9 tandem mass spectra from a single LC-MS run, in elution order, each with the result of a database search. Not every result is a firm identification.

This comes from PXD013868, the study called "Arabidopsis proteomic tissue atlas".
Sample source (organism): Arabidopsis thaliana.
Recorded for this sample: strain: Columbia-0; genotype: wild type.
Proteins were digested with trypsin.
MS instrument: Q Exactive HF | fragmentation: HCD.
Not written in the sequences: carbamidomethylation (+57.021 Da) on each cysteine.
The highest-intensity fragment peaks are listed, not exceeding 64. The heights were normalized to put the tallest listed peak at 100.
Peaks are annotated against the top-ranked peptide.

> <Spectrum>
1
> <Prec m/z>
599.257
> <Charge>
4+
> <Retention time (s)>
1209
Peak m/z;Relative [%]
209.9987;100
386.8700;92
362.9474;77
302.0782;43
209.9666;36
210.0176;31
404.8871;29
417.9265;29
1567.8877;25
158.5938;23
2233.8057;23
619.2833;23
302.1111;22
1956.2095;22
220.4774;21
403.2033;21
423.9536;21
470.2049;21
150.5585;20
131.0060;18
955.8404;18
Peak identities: 403.2033 is y3 +NNR, 619.2833 is y5 +TD
Best hit: ETDNNRLNDDDSKEETDNNR - 0.60

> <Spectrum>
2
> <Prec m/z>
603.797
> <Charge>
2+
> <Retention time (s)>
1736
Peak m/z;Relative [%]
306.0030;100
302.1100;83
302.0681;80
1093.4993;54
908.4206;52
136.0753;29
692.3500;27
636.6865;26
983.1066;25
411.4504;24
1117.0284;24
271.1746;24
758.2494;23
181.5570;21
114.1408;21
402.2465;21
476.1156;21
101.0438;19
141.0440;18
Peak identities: 692.3500 is y6, 908.4206 is y8 +SE, 1093.4993 is y11 +GGA
Best hit: IGGASETEVSEK - 0.90

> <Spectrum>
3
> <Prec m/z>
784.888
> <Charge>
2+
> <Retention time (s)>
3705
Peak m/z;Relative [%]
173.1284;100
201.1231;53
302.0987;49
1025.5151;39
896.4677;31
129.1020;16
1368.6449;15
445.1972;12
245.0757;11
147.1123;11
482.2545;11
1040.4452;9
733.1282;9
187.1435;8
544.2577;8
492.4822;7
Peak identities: 147.1123 is y1 +K, 482.2545 is y4 +YTA, 896.4677 is y8, 1025.5151 is y9 +E, 1368.6449 is y12 +EDV, 201.1231 is b2 +TV, 445.1972 is b4 +ED, 544.2577 is b5 +V, 129.1020 is y1-H2O, 173.1284 is a2, 245.0757 is int. ED
Best hit: TVEDVETVDVYTAK - 0.90

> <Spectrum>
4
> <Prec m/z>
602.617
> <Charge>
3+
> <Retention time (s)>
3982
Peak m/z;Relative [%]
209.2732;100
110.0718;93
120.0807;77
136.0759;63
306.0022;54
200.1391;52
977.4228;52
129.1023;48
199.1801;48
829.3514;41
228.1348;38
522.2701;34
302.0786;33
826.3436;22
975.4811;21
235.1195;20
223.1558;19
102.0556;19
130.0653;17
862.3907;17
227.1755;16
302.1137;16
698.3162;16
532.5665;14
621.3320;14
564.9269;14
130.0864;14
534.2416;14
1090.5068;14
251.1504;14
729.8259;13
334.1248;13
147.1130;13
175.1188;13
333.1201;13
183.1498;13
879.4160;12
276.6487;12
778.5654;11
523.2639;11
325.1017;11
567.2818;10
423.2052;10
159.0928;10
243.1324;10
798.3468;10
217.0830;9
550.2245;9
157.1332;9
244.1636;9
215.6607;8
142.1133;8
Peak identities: 147.1130 is y1 +K, 567.2818 is y4 +EQY, 698.3162 is y5 +M, 829.3514 is y6 +M, 534.2416 is y8^2 +TH, 729.8259 is y11^2 +LYD, 798.3468 is y12^2 +H, 564.9269 is y13^3 +P, 129.1023 is y1-H2O, 130.0864 is y1-NH3, 1090.5068 is b9-H2O, 183.1498 is a2, 102.0556 is immonium E, 110.0718 is immonium H, 136.0759 is immonium Y
Best hit: LPHLYDTHMMEQYK - 0.99

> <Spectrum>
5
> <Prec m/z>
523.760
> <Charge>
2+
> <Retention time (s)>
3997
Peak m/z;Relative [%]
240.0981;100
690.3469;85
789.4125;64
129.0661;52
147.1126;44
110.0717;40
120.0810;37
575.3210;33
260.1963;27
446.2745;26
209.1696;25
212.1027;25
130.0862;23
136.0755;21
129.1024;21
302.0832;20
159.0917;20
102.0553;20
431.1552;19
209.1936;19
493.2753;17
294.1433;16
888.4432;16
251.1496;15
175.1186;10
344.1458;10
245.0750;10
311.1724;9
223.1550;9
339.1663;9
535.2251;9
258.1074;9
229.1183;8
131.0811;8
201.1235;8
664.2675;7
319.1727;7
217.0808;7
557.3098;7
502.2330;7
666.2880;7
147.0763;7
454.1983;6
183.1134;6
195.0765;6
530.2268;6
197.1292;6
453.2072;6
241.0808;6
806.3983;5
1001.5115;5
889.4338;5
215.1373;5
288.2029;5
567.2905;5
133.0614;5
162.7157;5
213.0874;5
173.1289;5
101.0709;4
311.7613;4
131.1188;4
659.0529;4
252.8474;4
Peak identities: 147.1126 is y1 +K, 260.1963 is y2 +L, 446.2745 is y3 +W, 575.3210 is y4 +E, 690.3469 is y5 +D, 789.4125 is y6 +V, 258.1074 is b2 +EQ, 129.1024 is y1-H2O, 130.0862 is y1-NH3, 557.3098 is y4-H2O, 240.0981 is b2-H2O, 241.0808 is b2-NH3, 339.1663 is b3-H2O, 454.1983 is b4-H2O, 102.0553 is a1, 217.0808 is int. DE-CO, 245.0750 is int. DE, 344.1458 is int. VDE, 431.1552 is int. DEW, 530.2268 is int. VDEW, 101.0709 is immonium Q, 159.0917 is immonium W
Best hit: EQVDEWLK - 0.98

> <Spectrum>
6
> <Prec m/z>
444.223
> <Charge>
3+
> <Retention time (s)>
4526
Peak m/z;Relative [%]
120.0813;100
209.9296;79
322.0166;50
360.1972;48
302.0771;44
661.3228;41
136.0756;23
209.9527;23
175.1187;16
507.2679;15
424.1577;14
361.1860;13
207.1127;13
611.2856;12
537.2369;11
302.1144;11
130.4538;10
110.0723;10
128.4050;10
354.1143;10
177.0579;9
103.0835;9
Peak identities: 175.1187 is y1 +R, 360.1972 is y3 +AN, 507.2679 is y4 +F, 661.3228 is b5, 120.0813 is immonium F, 136.0756 is immonium Y
Best hit: LRFEDYFANR - 0.85

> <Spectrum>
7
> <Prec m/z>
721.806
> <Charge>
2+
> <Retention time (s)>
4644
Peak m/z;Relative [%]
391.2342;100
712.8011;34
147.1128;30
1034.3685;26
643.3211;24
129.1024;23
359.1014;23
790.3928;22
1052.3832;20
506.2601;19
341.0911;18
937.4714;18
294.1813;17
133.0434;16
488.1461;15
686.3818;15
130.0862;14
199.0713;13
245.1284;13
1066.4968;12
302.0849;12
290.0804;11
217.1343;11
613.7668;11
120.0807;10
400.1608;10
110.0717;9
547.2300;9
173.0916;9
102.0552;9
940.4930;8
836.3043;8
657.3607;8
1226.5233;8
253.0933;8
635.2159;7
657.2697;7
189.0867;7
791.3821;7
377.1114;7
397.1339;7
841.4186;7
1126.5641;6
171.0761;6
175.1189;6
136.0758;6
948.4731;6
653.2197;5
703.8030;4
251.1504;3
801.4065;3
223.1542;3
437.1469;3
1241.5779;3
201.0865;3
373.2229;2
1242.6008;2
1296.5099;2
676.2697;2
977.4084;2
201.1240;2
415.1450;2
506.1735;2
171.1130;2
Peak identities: 147.1128 is y1 +K, 294.1813 is y2 +F, 391.2342 is y3 +P, 506.2601 is y4 +D, 643.3211 is y5 +H, 790.3928 is y6 +F, 937.4714 is y7 +F, 1066.4968 is y8 +E, 1226.5233 is y9 +C, 613.7668 is y9^2, 377.1114 is b3 +ESC, 653.2197 is b5 +EF, 1052.3832 is b8 +FHD, 1296.5099 is b10 +PF, 129.1024 is y1-H2O, 130.0862 is y1-NH3, 373.2229 is y3-H2O, 199.0713 is b2-H2O, 359.1014 is b3-H2O, 488.1461 is b4-H2O, 635.2159 is b5-H2O, 1034.3685 is b8-H2O, 102.0552 is a1, 189.0867 is a2, 712.8011 is precursor-H2O^2, 217.1343 is int. PF-CO, 245.1284 is int. PF, 253.0933 is int. HD, 290.0804 is int. CE, 400.1608 is int. FHD, 437.1469 is int. CEF, 547.2300 is int. FFHD, 110.0717 is immonium H, 120.0807 is immonium F, 133.0434 is immonium C(cam)
Best hit: ESCEFFHDPFK - 0.99

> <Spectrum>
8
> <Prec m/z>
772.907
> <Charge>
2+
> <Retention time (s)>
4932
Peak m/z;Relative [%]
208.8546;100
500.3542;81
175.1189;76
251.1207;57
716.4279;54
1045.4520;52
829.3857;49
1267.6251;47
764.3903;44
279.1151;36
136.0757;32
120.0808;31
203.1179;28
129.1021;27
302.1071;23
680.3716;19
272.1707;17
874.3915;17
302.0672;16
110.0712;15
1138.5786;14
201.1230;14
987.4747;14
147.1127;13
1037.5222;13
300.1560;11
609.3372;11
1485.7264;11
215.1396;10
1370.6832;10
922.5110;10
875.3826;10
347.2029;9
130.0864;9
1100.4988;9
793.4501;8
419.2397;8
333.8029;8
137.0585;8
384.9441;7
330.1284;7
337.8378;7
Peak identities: 175.1189 is y1 +R, 500.3542 is y4 +ILV, 716.4279 is y6 +TD, 829.3857 is b6, 1045.4520 is b8 +TD, 1370.6832 is b11 +ILV, 764.3903 is precursor-NH3^2
Best hit: RWEELDTDILVR - 0.45
Likely co-fragmented peptide: FMETDELAYVATR (2+, m/z 773.37): 279.1151 is b2, 347.2029 is y3, 609.3372 is y5, 680.3716 is y6, 793.4501 is y7, 1037.5222 is y9

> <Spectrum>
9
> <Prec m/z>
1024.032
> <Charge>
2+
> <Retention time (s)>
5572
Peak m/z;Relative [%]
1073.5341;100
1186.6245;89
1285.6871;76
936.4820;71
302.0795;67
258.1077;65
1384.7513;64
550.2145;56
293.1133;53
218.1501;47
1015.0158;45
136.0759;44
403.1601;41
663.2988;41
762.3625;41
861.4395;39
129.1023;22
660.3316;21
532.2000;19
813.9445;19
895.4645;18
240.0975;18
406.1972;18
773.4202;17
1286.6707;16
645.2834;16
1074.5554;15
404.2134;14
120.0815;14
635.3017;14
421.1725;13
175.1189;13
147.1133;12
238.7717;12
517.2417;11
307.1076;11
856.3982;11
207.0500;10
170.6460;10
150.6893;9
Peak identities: 147.1133 is y1 +K, 218.1501 is y2 +A, 404.2134 is y4 +GE, 660.3316 is y6 +QQ, 773.4202 is y7 +I, 936.4820 is y8 +Y, 1073.5341 is y9 +H, 1186.6245 is y10 +L, 1285.6871 is y11 +V, 1384.7513 is y12 +V, 813.9445 is y14^2 +EI, 895.4645 is y15^2 +Y, 258.1077 is b2 +EQ, 421.1725 is b3 +Y, 550.2145 is b4 +E, 663.2988 is b5 +I, 762.3625 is b6 +V, 861.4395 is b7 +V, 129.1023 is y1-H2O, 240.0975 is b2-H2O, 403.1601 is b3-H2O, 532.2000 is b4-H2O, 645.2834 is b5-H2O, 635.3017 is a5, 1015.0158 is precursor-H2O^2, 293.1133 is int. YE, 406.1972 is int. YEI, 136.0759 is immonium Y
Best hit: EQYEIVVLHYIQQGEAK - 0.99